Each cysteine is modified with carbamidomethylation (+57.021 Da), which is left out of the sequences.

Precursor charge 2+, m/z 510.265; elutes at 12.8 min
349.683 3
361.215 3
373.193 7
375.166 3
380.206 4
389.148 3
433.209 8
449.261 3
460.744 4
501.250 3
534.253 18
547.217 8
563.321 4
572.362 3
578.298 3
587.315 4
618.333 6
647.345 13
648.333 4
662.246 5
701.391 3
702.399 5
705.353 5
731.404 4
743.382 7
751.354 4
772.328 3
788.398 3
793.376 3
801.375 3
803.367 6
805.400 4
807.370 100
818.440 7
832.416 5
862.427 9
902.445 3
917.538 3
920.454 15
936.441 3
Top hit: VICITGDNK - 99%
Modifications: only the fixed ones | Explained intensity: 56% | Backbone bonds with an ion: 5 of 8 | Stretches of unproven order: G6-K9
Matched peaks:
| m/z | ion |
|---|---|
| 807.370 | y7+ |
| 534.253 | y5+ |
| 920.454 | y8+ |
| 647.345 | y6+ |
| 433.209 | y4+ |
| 373.193 | b3+ |
| 587.315 | b5+ |
| 902.445 | y8-H2O+ |

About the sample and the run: Taxonomy: Phytophthora nicotianae. Sample details: material: zoospore cell body membrane fraction; time: zoospore stage; medium: V8 liquid medium, then 2% water agar for 7 days, zoospores released in water; extract: membrane-enriched (Mem-PER), SDS-PAGE gel band in-gel tryptic digest. Enzyme: trypsin. Source instrument: timsTOF Pro.